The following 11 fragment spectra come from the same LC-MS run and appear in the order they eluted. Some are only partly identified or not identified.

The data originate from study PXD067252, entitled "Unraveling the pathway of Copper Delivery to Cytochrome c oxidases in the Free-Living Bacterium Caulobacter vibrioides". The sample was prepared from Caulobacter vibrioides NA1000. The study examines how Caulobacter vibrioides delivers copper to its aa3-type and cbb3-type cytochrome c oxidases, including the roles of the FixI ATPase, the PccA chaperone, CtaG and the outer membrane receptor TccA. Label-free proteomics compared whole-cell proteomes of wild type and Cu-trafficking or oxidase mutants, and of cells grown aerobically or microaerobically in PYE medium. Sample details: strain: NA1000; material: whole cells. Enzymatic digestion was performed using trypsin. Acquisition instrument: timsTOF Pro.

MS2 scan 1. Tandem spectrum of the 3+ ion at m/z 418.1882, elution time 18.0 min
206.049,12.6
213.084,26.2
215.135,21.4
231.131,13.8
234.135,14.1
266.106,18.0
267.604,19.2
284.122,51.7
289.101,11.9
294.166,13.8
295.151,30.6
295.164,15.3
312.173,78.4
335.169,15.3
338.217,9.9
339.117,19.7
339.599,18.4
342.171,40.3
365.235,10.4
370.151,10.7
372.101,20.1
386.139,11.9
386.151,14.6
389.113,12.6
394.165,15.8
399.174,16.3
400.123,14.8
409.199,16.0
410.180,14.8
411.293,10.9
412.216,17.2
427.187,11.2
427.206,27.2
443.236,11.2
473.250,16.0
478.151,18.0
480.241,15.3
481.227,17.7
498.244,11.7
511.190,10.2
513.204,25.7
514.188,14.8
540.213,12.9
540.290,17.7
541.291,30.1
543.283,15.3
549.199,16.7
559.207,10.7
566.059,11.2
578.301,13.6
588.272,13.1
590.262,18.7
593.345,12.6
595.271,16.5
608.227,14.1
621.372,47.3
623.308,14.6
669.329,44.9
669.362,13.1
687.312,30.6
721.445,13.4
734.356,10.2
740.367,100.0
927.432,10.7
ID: DGGPDAAEIDHR
Assignment confidence: strong
Elemental formula: C50H77N17O21 | Error: -4.2 ppm | Explained intensity: 34% | Bonds covered: 5 of 11 | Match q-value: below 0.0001
Fragment matches:
* 284.122 = int PDA
* 294.166 = y2-H2O
* 295.151 = y2-NH3
* 312.173 = y2
* 335.169 = y5^2+
* 409.199 = y3-H2O
* 410.180 = y3-NH3
* 427.206 = y3
* 513.204 = b6
* 540.290 = y4
* 669.329 = y5
* 740.367 = y6

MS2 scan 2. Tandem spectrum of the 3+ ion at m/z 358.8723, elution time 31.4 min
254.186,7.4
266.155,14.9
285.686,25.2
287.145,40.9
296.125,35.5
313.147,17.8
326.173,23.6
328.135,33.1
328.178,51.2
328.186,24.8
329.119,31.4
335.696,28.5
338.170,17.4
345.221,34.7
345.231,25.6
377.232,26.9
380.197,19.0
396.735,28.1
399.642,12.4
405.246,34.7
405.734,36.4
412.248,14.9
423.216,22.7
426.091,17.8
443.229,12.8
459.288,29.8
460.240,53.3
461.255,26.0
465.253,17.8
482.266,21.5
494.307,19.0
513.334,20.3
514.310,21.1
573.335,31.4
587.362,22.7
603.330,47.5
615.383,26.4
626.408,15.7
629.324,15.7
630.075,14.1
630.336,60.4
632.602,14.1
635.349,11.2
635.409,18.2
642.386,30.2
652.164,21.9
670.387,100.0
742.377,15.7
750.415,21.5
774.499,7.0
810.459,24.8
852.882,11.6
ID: TFRPLDLGR
Assignment confidence: moderate
Fragment matches:
* 335.696 = y6^2+
* 345.221 = y3
* 377.232 = a3
* 443.229 = y4-NH3
* 573.335 = y5
* 670.387 = y6

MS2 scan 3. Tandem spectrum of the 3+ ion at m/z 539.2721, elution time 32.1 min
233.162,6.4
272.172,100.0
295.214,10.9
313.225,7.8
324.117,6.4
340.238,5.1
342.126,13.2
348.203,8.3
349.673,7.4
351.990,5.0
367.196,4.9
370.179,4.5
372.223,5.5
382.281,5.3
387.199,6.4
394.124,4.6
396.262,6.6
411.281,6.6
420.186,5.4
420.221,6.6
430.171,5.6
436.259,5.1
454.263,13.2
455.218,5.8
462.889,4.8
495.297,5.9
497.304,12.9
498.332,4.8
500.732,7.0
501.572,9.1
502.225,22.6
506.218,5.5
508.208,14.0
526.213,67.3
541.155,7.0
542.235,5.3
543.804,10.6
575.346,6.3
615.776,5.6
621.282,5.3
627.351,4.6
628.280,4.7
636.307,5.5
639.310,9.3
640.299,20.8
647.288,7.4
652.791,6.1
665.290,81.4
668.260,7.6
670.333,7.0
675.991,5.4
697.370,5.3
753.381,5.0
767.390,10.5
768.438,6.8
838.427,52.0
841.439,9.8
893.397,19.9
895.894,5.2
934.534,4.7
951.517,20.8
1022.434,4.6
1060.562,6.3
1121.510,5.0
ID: AKLPSPEDIYDDPR
Assignment confidence: very strong
Elemental formula: C71H110N18O25 | Error: +3.4 ppm | Explained intensity: 55% | Bonds covered: 9 of 13 | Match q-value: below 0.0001
Fragment matches:
* 272.172 = y2
* 295.214 = b3-H2O
* 313.225 = b3
* 370.179 = y3-NH3
* 387.199 = y3
* 394.124 = int YDD
* 497.304 = b5
* 502.225 = y4
* 526.213 = int PSPED
* 647.288 = y5-H2O
* 665.290 = y5
* 838.427 = b8
* 893.397 = y7
* 951.517 = b9
* 1022.434 = y8

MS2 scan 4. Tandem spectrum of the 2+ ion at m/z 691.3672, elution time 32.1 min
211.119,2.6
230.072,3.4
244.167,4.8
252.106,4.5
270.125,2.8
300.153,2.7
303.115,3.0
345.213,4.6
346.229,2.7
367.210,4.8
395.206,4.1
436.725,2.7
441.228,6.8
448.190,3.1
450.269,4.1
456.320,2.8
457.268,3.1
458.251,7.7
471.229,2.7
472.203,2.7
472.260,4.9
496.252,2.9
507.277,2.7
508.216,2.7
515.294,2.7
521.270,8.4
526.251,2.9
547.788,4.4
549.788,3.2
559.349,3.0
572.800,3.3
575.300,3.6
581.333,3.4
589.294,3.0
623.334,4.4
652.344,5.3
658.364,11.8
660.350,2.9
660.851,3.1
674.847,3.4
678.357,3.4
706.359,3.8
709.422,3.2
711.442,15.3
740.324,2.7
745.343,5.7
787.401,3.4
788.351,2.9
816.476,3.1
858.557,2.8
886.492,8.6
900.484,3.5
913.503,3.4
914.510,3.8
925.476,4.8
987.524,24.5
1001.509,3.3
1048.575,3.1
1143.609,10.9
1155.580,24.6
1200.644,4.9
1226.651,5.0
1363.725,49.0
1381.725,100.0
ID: HTGVTVEVTPWR
Assignment confidence: very strong
Elemental formula: C62H96N18O18 | Error: +3.5 ppm | Explained intensity: 43% | Bonds covered: 6 of 11 | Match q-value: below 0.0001
Fragment matches:
* 211.119 = a2
* 367.210 = a4
* 395.206 = b4
* 441.228 = y3-NH3
* 458.251 = y3
* 496.252 = b5
* 658.364 = y5
* 706.359 = b7-H2O
* 787.401 = y6
* 886.492 = y7
* 987.524 = y8
* 1143.609 = y10
* 1226.651 = y11-H2O
* 1381.725 = precursor

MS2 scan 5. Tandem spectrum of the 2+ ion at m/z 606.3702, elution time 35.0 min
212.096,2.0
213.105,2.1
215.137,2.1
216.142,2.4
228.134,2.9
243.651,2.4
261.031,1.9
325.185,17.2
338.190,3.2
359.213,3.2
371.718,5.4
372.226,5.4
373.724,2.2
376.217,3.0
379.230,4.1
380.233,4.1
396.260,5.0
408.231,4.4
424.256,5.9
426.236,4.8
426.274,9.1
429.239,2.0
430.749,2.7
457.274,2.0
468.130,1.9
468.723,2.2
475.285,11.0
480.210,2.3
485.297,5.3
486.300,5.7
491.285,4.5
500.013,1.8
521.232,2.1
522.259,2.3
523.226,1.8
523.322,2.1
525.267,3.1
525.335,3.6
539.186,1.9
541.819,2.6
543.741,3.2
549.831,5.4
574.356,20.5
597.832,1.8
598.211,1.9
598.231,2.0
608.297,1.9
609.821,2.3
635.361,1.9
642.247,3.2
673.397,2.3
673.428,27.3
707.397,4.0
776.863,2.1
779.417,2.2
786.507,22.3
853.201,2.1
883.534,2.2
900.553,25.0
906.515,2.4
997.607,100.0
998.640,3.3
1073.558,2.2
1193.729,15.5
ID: LTPNIVVVGATK
Assignment confidence: very strong
Elemental formula: C55H98N14O16 | Error: -2.2 ppm | Explained intensity: 65% | Bonds covered: 8 of 11 | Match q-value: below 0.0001
Fragment matches:
* 215.137 = b2
* 228.134 = int NI
* 325.185 = int PNI
* 376.217 = y4
* 408.231 = b4-H2O
* 424.256 = int PNIV
* 426.236 = b4
* 426.274 = int NIVV
* 457.274 = y5-H2O
* 475.285 = y5
* 523.322 = int PNIVV
* 549.831 = y11^2+
* 574.356 = y6
* 673.428 = y7
* 786.507 = y8
* 883.534 = y9-NH3
* 900.553 = y9
* 997.607 = y10

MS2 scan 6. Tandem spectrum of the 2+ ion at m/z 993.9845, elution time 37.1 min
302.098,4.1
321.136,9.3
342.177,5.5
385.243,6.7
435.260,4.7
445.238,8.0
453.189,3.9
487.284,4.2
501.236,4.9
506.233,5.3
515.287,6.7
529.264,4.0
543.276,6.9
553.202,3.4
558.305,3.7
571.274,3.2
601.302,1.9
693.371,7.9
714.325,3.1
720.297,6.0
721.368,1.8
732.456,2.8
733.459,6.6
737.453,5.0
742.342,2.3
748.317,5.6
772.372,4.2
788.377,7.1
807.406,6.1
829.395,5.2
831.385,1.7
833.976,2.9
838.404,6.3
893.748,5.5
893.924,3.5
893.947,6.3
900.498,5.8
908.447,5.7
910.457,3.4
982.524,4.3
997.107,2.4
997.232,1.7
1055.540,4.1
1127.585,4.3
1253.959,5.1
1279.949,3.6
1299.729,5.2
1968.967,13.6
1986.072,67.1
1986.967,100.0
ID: EAIVDGEFAFTNQDFKR
Assignment confidence: strong
Elemental formula: C89H131N23O29 | Error: +3.1 ppm | Explained intensity: 33% | Bonds covered: 6 of 16 | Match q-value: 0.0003
Fragment matches:
* 693.371 = y5
* 714.325 = b7
* 807.406 = y6
* 893.947 = y15^2+
* 908.447 = y7
* 1055.540 = y8
* 1986.967 = precursor

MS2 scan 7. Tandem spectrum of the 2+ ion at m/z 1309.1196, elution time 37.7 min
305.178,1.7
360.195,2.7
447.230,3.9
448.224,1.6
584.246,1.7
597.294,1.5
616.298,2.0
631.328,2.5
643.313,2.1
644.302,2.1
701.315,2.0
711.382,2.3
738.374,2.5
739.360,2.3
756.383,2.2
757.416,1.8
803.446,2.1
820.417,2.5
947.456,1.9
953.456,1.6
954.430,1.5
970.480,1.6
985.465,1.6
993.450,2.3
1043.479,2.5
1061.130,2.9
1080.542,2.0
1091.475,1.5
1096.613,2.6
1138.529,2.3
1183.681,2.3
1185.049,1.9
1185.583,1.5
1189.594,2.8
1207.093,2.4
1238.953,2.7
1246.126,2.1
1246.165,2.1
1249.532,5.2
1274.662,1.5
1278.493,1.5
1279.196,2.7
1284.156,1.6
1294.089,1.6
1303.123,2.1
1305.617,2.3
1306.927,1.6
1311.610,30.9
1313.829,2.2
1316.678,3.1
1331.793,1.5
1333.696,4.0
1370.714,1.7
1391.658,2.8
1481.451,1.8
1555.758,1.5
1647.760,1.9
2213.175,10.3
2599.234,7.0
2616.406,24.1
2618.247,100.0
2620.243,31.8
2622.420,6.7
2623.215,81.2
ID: SALADNAIDVSQAIGEDGEGGSISGAGR
Assignment confidence: strong
Elemental formula: C105H173N33O45 | Error: -0.6 ppm | Explained intensity: 6% | Bonds covered: 8 of 27 | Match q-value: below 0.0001
Fragment matches:
* 360.195 = y4
* 447.230 = y5
* 643.313 = b7
* 738.374 = b8-H2O
* 739.360 = b8-NH3
* 756.383 = b8
* 947.456 = y11
* 953.456 = b10-NH3
* 970.480 = b10
* 1185.583 = b12
* 1555.758 = b16
* 1647.760 = y18

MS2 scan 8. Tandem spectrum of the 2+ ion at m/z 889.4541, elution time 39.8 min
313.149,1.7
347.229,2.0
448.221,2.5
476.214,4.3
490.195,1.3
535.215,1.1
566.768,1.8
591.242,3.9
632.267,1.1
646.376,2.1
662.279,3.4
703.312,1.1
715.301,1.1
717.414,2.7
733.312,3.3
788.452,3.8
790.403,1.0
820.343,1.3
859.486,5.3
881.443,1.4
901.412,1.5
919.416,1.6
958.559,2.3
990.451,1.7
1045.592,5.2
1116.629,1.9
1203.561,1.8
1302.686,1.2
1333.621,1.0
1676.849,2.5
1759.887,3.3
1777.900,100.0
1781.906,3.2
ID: TPNYDAASVAAAAEVLSK
Assignment confidence: very strong
Elemental formula: C77H124N20O28 | Error: +2.4 ppm | Explained intensity: 93% | Bonds covered: 14 of 17 | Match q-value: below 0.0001
Fragment matches:
* 313.149 = b3
* 347.229 = y3
* 448.221 = a4
* 476.214 = b4
* 490.195 = int PNYD
* 591.242 = b5
* 632.267 = int PNYDAA
* 646.376 = y6
* 662.279 = b6
* 715.301 = b7-H2O
* 717.414 = y7
* 733.312 = b7
* 788.452 = y8
* 790.403 = y16^2+
* 820.343 = b8
* 859.486 = y9
* 901.412 = b9-H2O
* 919.416 = b9
* 958.559 = y10
* 990.451 = b10
* 1045.592 = y11
* 1116.629 = y12
* 1203.561 = b13
* 1302.686 = y14
* 1676.849 = y17
* 1777.900 = precursor

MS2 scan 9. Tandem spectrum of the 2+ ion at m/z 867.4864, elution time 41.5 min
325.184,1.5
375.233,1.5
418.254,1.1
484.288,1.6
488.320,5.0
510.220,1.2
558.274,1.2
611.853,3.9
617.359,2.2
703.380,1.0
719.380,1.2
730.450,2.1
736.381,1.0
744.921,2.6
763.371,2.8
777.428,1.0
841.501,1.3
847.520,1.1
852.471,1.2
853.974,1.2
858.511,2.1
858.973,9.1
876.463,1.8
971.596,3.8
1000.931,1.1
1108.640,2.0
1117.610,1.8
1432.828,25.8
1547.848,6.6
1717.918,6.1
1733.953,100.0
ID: SVDPLNHLQLELLSR
Assignment confidence: very strong
Elemental formula: C76H128N22O24 | Error: +6.4 ppm | Explained intensity: 87% | Bonds covered: 10 of 14 | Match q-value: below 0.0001
Fragment matches:
* 375.233 = y3
* 488.320 = y4
* 611.853 = y10^2+
* 617.359 = y5
* 730.450 = y6
* 763.371 = b7
* 858.511 = y7
* 858.973 = precursor-NH3^2+
* 876.463 = b8
* 971.596 = y8
* 1108.640 = y9
* 1117.610 = b10
* 1432.828 = y12
* 1547.848 = y13
* 1733.953 = precursor

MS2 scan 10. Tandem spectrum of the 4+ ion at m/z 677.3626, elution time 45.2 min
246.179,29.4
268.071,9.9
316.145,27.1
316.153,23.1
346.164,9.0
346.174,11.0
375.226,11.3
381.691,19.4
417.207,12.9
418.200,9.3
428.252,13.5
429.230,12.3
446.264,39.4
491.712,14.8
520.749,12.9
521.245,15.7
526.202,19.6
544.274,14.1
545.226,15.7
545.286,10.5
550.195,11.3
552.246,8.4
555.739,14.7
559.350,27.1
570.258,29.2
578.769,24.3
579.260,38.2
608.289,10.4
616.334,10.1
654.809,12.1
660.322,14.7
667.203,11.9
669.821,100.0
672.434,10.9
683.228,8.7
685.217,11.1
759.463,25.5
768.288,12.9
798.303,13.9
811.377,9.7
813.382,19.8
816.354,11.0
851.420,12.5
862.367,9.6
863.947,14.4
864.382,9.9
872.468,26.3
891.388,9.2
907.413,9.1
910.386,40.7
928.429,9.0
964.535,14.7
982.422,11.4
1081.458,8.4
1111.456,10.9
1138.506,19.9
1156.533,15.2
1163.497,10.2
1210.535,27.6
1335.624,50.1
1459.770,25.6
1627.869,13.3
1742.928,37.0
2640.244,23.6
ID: HHAAYVTALNGLLNGDDKGSLEAVIK
Assignment confidence: strong
Elemental formula: C119H192N34O38 | Error: +2.8 ppm | Explained intensity: 14% | Bonds covered: 8 of 25 | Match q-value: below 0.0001
Fragment matches:
* 346.164 = b3
* 381.691 = b7-H2O^2+
* 417.207 = b4
* 559.350 = y5
* 616.334 = y12^2+
* 672.434 = y6
* 759.463 = y7
* 851.420 = b8
* 1742.928 = y17

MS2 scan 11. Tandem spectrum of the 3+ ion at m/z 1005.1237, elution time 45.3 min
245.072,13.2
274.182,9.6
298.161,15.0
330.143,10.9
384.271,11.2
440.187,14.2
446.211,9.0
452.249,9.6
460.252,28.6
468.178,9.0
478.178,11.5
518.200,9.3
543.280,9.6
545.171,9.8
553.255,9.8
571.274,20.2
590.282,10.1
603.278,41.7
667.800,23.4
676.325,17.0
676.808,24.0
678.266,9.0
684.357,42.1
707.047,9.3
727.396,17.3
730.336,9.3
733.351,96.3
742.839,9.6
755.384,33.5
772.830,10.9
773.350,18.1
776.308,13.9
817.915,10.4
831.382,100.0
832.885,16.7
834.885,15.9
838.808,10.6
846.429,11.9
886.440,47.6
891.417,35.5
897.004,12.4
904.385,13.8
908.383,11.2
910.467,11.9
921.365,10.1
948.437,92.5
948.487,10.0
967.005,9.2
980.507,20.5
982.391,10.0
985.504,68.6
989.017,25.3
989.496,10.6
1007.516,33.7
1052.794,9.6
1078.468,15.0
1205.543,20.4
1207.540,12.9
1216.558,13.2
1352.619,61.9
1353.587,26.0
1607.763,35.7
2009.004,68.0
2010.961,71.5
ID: LGDEGVLAMVC(cam)DSTNVFQEGSAGSEADVR
Assignment confidence: strong
Elemental formula: C123H197N35O49S2 | Error: +1.7 ppm | Explained intensity: 47% | Bonds covered: 13 of 28 | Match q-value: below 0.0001
Fragment matches:
* 274.182 = y2
* 446.211 = y9^2+
* 460.252 = y4
* 543.280 = a6
* 553.255 = b6-H2O
* 571.274 = b6
* 603.278 = y12^2+
* 667.800 = y13-H2O^2+
* 676.325 = y6
* 676.808 = y13^2+
* 684.357 = b7
* 727.396 = a8
* 733.351 = y7
* 755.384 = b8
* 886.440 = b9
* 891.417 = y9
* 948.437 = y10
* 985.504 = b10
* 1205.543 = y12
* 1352.619 = y13